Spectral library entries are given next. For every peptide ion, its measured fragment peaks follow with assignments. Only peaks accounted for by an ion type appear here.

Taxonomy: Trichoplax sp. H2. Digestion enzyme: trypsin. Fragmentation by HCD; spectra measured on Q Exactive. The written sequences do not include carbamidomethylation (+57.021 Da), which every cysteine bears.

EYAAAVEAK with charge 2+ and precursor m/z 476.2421
(72.081, 545) (immonium V);
(84.045, 244) (immonium E-H2O);
(84.081, 898) (immonium K-NH3);
(102.055, 258) (a1);
(115.087, 417) (int. AA-CO);
(129.102, 873) (y1-H2O);
(130.086, 299) (y1-NH3);
(136.076, 695) (immonium Y);
(143.081, 355) (int. AA);
(143.118, 730) (int. AV-CO);
(147.113, 545) (y1);
(171.112, 232) (int. AV);
(200.140, 188) (y2-H2O);
(201.123, 269) (y2-NH3);
(214.118, 97) (int. AAA);
(218.149, 771) (y2);
(242.149, 120) (int. AAV);
(265.117, 894) (a2);
(275.101, 281) (b2-H2O);
(293.112, 203) (b2);
(300.154, 100) (int. AVE);
(329.179, 369) (y3-H2O);
(346.139, 720) (b3-H2O);
(347.191, 244) (y3);
(417.177, 376) (b4-H2O);
(446.259, 552) (y4);
(517.297, 999) (y5);
(588.331, 709) (y6);
(659.372, 491) (y7)
Probability correct: 0.99